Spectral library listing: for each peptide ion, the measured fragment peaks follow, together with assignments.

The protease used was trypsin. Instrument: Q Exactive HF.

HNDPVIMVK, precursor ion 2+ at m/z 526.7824
84.081, 26 (K-NH3 immonium) | 86.097, 38 (L/I immonium) | 104.053, 34 (M immonium) | 110.072, 100 (H immonium)
119.746, 7 | 129.102, 25 (y1-H2O) | 130.086, 10 (y1-NH3) | 147.113, 38 (y1)
246.181, 15 (y2) | 252.111, 9 (b2) | 256.818, 8 | 367.137, 27 (b3)
563.261, 10 (b5) | 676.339, 8 (b6)
Reliability: 90%
Alternative assignments: HNDPIVMVK (5%)